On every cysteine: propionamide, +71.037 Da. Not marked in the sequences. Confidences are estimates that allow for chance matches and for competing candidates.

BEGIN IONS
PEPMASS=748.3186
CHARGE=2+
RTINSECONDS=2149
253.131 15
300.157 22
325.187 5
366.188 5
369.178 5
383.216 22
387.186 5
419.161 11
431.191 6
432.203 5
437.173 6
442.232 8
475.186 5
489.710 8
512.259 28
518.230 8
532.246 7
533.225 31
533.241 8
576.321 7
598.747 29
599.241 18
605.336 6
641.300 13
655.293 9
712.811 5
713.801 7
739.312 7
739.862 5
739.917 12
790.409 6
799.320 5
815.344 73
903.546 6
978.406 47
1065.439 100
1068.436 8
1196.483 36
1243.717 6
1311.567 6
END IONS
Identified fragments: 300.157 (b(3)); 366.188 (y(3)-NH3); 383.216 (y(3)); 431.191 (b(4)); 489.710 (y(7)²⁺); 512.259 (y(4)); 518.230 (b(5)); 533.225 (y(8)²⁺); 598.747 (y(9)²⁺); 641.300 (y(5)); 655.293 (y(10)²⁺); 712.811 (y(11)²⁺); 739.312 (precursor-H2O²⁺); 815.344 (y(6)); 978.406 (y(7)); 1065.439 (y(8)); 1196.483 (y(9))
Proposed peptide: ADLMSYCEEHAR (0.99)
Theoretical neutral mass: 1494.6231 Da
Explained intensity: 73%
Taxon: Homo sapiens
Neutral mass: 1494.623 Da
Cleavage: one end was not made by the enzyme

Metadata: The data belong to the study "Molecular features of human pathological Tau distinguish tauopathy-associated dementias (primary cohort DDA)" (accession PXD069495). Biological source: Homo sapiens. Experimental condition: material: cerebral cortex; clinical group: chronic traumatic encephalopathy; extract: sarkosyl-insoluble fraction. Protein cleavage by trypsin. Tandem mass spectra were obtained on timsTOF Pro.